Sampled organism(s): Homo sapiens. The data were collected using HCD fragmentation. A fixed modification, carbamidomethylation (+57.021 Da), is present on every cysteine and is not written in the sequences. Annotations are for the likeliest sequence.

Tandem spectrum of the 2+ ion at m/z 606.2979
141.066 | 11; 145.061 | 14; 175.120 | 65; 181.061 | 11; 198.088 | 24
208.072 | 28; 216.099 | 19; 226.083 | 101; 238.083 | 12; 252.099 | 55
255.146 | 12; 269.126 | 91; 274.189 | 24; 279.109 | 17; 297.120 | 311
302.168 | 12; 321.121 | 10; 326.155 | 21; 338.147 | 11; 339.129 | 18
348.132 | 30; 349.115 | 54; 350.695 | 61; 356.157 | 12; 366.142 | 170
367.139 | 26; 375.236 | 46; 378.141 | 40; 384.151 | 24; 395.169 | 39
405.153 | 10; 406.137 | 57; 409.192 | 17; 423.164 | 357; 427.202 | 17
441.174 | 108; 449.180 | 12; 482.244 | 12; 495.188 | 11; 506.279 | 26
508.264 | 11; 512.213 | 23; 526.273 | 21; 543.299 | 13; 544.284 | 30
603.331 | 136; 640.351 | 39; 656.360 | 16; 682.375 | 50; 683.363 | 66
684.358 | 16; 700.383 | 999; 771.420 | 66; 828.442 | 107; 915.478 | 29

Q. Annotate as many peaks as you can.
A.
| m/z | ion |
|---|---|
| 175.12 | y1+ |
| 274.19 | y2+ |
| 375.24 | y3+ |
| 506.28 | y4+ |
| 603.33 | y5+ |
| 700.38 | y6+ |
| 350.70 | y6++ |
| 771.42 | y7+ |
| 828.44 | y8+ |
| 915.48 | y9+ |
| 226.08 | b2+ |
| 297.12 | b3+ |
| 384.15 | b4+ |
| 441.17 | b5+ |
| 512.21 | b6+ |
| 682.38 | y6-H2O+ |
| 683.36 | y6-NH3+ |
| 208.07 | b2-H2O+ |
| 279.11 | b3-H2O+ |
| 366.14 | b4-H2O+ |
| 423.16 | b5-H2O+ |
| 495.19 | b6-NH3+ |
| 198.09 | a2+ |
| 269.13 | a3+ |
| 356.16 | a4+ |
| 145.06 | internal SG |
| 216.10 | internal ASG |
| 326.16 | internal PPM |
| 427.20 | internal PPMT |
| 526.27 | internal PPMTV |

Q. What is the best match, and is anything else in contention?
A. [Gln->pyro-Glu]-QNASGAPPMTVR, 99%

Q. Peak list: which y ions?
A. y1, y2, y3, y4, y5, y6, y7, y8 and y9.